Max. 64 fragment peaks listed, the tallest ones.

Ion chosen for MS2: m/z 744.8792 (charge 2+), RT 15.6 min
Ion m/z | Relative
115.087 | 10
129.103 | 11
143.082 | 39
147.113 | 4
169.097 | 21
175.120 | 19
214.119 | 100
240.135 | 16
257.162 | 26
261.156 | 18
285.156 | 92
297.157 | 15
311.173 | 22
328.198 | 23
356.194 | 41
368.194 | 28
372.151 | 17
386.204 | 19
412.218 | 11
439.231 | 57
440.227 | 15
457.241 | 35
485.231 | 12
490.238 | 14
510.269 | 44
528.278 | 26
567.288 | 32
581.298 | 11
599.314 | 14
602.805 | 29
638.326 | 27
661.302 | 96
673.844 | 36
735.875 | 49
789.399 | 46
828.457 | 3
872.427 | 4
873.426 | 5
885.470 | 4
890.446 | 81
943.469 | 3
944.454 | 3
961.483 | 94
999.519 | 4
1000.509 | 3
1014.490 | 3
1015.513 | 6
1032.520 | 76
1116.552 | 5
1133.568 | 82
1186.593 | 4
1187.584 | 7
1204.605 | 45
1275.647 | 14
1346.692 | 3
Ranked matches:
* AAAAATAATKGNGGGSGR, probability 0.99
Modifications: none
Molecular formula: C58H101N23O23
Intensity explained: 84%
Bond coverage: 11 of 17
Taxon: Mus musculus
Measured neutral mass: 1487.744 Da
Residues whose order the peaks leave open: G11-N12, G13-G17
Interpreted peaks: 115.087 -> a2, 143.082 -> b2, 175.120 -> y1, 214.119 -> b3, 257.162 -> a4, 285.156 -> b4, 328.198 -> a5, 356.194 -> b5, 439.231 -> b6-H2O, 457.241 -> b6, 490.238 -> y6, 510.269 -> b7-H2O, 528.278 -> b7, 567.288 -> y13++, 599.314 -> b8, 602.805 -> y14++, 638.326 -> y15++, 661.302 -> y8, 673.844 -> y16++, 735.875 -> prec-H2O++, 789.399 -> y9, 828.457 -> b10, 873.426 -> y10-NH3, 890.446 -> y10, 943.469 -> y11-H2O, 944.454 -> y11-NH3, 961.483 -> y11, 999.519 -> b12, 1032.520 -> y12, 1133.568 -> y13, 1186.593 -> y14-H2O, 1187.584 -> y14-NH3, 1204.605 -> y14, 1275.647 -> y15, 1346.692 -> y16

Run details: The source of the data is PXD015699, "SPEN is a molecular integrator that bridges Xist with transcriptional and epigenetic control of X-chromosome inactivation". The sample was taken from Mus musculus. Conditions of this sample: material: nuclear extract; extract: GFP-trap immunoprecipitate. Peptides were generated by digestion with trypsin. Acquisition details: instrument Q Exactive HF-X, fragmentation HCD.